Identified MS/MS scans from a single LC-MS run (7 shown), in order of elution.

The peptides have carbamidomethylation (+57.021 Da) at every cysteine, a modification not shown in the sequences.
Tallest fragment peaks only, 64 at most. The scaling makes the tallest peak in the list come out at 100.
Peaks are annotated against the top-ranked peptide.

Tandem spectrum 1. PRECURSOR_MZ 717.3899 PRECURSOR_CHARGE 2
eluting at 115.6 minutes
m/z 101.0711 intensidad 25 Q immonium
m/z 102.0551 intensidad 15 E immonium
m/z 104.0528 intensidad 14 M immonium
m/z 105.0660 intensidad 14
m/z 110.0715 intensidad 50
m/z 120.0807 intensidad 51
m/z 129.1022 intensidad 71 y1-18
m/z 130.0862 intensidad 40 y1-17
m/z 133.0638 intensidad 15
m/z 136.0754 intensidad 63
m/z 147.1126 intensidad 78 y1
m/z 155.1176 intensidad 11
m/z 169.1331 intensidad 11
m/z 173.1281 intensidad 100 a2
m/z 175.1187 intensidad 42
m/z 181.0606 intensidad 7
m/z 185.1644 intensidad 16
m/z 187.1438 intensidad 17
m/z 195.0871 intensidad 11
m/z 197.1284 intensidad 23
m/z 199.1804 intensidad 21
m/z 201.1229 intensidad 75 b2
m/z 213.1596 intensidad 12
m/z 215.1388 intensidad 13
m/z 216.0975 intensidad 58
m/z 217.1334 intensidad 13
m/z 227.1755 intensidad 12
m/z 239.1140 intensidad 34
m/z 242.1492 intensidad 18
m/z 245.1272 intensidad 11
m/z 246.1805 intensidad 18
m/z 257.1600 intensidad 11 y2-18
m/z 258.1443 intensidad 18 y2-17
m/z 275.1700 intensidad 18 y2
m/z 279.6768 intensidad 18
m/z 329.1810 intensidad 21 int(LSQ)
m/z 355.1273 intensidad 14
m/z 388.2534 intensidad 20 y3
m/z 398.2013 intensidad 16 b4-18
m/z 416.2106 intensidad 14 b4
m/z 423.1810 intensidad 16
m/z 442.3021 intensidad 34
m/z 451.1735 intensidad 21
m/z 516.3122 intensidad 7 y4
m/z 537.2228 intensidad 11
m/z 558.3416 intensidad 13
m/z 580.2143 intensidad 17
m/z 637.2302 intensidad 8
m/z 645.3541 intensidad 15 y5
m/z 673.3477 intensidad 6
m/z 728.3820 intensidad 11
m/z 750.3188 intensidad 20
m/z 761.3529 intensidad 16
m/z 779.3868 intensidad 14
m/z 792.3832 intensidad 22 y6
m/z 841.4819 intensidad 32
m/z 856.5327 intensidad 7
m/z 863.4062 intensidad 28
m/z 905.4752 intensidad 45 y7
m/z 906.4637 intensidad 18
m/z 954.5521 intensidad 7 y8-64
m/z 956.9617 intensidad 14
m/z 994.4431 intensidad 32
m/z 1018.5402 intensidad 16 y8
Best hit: SLSQILM(+15.99)EQLQK
Probability correct: 99%
Alternative assignments: none
Chemical formula: C61H108N16O21S
Measured neutral mass: 1432.765 Da
Residues whose order the peaks leave open: S1-L2, S3-Q4

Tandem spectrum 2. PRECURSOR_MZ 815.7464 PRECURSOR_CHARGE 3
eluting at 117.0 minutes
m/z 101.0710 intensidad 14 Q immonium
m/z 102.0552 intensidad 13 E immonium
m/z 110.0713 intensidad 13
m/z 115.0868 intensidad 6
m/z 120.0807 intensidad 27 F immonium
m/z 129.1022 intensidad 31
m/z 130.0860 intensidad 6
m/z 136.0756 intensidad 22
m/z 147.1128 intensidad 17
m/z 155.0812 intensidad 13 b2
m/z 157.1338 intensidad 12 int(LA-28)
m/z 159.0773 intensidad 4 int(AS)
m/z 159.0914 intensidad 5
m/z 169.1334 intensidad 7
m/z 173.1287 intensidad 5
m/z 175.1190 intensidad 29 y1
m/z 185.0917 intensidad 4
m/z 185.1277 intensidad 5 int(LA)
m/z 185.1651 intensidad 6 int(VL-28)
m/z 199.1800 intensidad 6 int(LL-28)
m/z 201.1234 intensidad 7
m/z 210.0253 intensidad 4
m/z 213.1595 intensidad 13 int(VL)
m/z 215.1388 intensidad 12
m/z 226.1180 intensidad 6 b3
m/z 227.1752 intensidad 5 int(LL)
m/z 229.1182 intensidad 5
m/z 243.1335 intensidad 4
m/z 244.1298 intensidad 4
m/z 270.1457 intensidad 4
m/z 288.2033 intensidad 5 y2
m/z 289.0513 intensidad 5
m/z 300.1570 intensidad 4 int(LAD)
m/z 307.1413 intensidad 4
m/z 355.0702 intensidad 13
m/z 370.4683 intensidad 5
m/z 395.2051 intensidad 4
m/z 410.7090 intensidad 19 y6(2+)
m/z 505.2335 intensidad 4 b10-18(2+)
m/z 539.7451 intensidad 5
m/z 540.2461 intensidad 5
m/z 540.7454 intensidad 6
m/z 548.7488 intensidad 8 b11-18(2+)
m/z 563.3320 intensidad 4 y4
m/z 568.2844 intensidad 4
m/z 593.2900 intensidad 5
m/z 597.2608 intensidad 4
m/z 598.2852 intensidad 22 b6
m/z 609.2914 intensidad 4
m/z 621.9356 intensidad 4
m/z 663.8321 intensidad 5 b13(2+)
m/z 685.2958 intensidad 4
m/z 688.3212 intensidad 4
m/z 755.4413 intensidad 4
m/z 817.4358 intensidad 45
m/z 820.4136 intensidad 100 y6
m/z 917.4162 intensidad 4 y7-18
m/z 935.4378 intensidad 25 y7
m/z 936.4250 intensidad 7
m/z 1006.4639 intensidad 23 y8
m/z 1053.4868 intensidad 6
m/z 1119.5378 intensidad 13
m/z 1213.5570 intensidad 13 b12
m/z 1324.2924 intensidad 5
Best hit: GPASEREQATSVLLADPCFQLR
Probability correct: 99%
Alternative assignments: none
Chemical formula: C104H169N31O35S
Measured neutral mass: 2444.217 Da
Residues whose order the peaks leave open: G1-P2, S4-R6, E7-V12, P17-C18, F19-Q20

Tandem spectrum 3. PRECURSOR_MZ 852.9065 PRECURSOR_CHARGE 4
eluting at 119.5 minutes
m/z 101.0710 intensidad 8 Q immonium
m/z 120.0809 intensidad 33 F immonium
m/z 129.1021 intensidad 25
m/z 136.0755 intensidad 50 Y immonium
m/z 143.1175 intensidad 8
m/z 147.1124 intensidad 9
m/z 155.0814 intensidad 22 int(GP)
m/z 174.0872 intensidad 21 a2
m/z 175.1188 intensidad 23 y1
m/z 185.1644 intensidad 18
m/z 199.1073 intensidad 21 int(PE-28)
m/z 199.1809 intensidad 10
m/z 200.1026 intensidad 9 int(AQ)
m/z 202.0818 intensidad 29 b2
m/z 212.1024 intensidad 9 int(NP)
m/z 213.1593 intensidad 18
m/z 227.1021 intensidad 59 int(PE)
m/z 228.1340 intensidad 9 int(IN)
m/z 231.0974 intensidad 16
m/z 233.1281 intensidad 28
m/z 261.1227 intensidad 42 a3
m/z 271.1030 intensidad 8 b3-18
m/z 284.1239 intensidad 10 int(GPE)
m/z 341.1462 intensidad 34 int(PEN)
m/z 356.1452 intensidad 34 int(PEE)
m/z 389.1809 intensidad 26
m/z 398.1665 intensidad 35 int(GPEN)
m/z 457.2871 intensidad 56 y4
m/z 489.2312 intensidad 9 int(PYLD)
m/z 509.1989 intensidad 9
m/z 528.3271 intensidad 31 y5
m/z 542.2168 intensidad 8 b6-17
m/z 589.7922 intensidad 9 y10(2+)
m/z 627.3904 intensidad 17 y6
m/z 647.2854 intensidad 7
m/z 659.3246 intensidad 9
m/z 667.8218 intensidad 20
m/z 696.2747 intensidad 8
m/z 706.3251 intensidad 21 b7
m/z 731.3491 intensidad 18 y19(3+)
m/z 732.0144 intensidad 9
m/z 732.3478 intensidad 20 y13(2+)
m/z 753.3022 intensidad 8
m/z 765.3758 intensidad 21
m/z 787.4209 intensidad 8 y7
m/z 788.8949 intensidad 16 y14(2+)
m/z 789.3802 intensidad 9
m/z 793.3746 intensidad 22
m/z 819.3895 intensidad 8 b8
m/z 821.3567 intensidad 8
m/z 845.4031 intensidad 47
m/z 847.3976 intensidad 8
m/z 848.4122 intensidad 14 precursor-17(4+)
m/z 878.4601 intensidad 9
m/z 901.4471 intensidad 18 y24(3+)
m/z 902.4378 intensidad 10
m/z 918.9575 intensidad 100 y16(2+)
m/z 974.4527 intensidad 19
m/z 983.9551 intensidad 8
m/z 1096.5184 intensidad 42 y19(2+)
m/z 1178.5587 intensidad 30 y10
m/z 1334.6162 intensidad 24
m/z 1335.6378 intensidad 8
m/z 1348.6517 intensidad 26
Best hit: NSSAQAFLGPENPEEPYLDGINYNCVAPGKR as its M+1 isotope
Probability correct: 90%
Alternative assignments: none
Chemical formula: C148H223N41O50S
Measured neutral mass: 3407.597 Da (M+1 peak)
Residues whose order the peaks leave open: N1-S2, S3-F7, G9-N12, P13-E15, P16-Y17, D19-I21, N22-N24, P28-K30

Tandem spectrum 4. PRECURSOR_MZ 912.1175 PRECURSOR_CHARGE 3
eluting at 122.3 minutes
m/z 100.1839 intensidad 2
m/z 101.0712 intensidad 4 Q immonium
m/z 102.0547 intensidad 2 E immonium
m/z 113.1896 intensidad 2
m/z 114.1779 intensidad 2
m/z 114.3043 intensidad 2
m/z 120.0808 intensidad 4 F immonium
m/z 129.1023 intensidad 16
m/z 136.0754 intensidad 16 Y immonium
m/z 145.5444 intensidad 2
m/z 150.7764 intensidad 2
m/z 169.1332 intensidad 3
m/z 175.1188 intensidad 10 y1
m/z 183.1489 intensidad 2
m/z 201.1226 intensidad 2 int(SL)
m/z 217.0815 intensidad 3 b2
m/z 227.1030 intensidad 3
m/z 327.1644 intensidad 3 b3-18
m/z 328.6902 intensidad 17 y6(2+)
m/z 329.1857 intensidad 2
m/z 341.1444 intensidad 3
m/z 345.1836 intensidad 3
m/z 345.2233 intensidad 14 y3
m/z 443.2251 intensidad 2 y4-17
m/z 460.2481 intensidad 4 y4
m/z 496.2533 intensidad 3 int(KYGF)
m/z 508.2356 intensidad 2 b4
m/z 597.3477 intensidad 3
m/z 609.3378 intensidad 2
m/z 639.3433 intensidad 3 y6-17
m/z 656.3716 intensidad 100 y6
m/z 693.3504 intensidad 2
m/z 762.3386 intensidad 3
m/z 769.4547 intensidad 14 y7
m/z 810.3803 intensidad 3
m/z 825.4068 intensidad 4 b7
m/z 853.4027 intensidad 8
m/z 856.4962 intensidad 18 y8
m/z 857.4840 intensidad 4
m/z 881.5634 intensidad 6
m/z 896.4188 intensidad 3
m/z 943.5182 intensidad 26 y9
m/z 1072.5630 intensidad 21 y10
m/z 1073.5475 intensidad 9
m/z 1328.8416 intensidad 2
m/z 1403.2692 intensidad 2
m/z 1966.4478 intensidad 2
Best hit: TDKYGFLGGSQYSGSLESSIPVDVAR as its M+1 isotope
Probability correct: 90%
Alternative assignments: none
Chemical formula: C120H185N31O42
Measured neutral mass: 2733.331 Da (M+1 peak)
Residues whose order the peaks leave open: T1-D2, K3-Y4, G5-L7, G8-L16, P21-V22, V24-A25

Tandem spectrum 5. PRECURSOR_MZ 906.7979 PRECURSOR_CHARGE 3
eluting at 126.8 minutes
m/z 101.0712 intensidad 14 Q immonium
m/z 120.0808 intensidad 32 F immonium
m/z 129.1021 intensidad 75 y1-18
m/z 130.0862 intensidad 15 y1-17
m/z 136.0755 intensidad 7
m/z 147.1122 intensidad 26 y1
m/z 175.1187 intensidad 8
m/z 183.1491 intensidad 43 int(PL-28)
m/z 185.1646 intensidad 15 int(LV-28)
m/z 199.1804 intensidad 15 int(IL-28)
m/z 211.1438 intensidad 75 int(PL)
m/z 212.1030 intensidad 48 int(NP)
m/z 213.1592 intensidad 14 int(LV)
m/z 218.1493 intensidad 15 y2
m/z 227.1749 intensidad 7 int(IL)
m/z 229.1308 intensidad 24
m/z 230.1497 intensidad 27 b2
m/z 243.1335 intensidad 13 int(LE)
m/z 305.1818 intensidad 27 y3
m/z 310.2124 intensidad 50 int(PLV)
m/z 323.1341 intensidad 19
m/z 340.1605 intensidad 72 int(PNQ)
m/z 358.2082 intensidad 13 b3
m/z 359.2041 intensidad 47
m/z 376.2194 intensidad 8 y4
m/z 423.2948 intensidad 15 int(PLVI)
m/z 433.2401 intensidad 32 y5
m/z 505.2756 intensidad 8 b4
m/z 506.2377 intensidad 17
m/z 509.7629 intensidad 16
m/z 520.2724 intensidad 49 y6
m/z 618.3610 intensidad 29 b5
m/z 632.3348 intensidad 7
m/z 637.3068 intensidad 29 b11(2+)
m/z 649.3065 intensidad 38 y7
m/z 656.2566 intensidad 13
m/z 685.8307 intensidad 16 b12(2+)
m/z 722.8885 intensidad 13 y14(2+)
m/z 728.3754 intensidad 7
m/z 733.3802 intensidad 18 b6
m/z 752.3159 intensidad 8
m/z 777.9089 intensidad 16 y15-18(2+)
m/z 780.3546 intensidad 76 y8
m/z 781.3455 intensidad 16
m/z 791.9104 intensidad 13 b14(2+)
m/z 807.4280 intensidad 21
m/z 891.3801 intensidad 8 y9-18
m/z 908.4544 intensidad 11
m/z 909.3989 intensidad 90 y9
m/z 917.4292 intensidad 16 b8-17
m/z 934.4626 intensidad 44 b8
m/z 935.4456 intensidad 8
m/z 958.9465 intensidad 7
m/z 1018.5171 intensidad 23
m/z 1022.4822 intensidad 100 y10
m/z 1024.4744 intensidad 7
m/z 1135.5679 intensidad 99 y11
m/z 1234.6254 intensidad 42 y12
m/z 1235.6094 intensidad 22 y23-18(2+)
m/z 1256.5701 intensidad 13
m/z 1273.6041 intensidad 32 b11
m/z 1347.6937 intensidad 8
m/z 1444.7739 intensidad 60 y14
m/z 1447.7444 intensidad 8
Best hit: TKQFIDSNPNQPLVILEMESGASAK as its M+1 isotope
Probability correct: 90%
Alternative assignments: none
Chemical formula: C118H193N31O40S
Measured neutral mass: 2717.372 Da (M+1 peak)
Residues whose order the peaks leave open: T1-K2, S7-N8, P9-Q11

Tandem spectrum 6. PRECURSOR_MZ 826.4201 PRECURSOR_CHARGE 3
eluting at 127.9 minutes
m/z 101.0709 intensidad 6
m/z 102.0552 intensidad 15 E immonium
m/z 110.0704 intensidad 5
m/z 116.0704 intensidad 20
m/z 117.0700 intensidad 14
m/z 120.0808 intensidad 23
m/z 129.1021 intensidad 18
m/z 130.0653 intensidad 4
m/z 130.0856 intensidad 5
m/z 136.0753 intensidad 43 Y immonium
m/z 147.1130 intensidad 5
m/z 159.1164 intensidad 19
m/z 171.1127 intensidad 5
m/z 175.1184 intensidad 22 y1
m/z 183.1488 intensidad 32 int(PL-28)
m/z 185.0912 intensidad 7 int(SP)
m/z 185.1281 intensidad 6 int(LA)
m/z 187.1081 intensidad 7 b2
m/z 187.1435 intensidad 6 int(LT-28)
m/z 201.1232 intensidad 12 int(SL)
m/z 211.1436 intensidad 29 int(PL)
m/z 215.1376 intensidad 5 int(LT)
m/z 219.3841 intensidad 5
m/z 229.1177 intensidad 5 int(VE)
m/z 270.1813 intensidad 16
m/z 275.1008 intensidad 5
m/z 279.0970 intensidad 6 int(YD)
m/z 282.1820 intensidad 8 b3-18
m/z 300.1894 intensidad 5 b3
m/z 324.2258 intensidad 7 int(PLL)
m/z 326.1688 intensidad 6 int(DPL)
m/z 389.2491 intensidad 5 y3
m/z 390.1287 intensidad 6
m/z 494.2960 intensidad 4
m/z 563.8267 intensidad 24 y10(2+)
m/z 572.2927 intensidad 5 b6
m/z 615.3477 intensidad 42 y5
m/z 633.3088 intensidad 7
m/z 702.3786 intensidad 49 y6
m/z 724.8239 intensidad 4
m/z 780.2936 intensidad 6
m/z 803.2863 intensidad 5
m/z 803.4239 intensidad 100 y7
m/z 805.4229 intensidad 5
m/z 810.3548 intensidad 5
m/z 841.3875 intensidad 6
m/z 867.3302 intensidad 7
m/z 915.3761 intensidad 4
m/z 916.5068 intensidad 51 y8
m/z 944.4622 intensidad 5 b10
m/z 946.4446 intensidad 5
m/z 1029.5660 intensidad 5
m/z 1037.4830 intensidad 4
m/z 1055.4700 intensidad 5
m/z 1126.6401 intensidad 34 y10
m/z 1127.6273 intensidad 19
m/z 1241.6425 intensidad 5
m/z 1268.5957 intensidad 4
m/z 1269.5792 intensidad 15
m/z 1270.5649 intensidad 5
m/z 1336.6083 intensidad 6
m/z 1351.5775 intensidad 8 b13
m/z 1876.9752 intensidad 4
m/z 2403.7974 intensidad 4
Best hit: VSLANSN(+0.98)GTVEYDPLLTSPETLR
Probability correct: 90%
Alternative assignments: VSLAN(+0.98)SNGTVEYDPLLTSPETLR (prob. 5%)
Chemical formula: C107H173N27O40
Measured neutral mass: 2476.238 Da
Residues whose order the peaks leave open: V1-S2, A4-S6, N7-V10, E11-D13, P14-L15, P19-E20, T21-L22

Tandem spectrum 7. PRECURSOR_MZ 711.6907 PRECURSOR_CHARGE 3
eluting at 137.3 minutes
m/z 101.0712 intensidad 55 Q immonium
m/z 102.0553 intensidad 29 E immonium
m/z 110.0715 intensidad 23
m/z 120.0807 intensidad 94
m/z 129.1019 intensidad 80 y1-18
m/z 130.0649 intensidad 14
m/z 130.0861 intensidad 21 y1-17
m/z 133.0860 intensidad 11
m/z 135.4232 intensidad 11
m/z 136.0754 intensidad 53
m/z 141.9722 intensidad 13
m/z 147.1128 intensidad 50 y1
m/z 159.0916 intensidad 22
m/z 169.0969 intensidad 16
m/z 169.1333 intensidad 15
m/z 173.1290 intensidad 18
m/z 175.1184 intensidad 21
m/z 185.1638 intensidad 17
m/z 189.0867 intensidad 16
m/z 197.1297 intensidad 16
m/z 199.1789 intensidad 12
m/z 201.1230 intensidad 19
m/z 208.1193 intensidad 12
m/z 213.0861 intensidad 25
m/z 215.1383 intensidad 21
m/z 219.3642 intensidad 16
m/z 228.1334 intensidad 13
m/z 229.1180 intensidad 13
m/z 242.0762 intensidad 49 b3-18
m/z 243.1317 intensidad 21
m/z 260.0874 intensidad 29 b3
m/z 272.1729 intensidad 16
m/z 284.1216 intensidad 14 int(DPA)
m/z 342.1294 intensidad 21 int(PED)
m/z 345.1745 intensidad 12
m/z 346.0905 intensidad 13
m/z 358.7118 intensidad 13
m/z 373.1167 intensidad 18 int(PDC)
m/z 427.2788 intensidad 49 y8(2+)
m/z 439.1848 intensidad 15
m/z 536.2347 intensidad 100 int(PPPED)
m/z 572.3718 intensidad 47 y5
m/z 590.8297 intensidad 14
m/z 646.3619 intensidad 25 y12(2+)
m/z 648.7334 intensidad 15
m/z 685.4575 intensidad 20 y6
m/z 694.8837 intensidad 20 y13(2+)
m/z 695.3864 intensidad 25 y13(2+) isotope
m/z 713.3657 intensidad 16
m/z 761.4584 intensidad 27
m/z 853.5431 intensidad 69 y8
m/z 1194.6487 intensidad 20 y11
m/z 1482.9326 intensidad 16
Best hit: N(+0.98)GSLPDCPPPEDPAIAQLLK
Probability correct: 90%
Alternative assignments: none
Chemical formula: C93H149N23O32S
Measured neutral mass: 2132.050 Da
Residues whose order the peaks leave open: N1-S3, L4-C7, P10-D12, P13-A14, A16-L19

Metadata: Taxon: Homo sapiens. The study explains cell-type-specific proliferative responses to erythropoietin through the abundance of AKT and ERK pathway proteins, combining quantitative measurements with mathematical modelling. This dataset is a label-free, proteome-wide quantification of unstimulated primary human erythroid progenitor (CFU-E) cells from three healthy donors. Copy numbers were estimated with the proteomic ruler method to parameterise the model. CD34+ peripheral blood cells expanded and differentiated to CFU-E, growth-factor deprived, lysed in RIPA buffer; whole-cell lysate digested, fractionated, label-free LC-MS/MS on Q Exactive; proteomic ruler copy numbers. Experimental condition: strain: primary erythroid progenitor (CFU-E) cells; material: whole cell lysate; clinical group: healthy donor; treatment: unstimulated, growth factor deprived; method: label-free LC-MS/MS, Q Exactive. Protein cleavage by trypsin. The peptide ions were fragmented by HCD.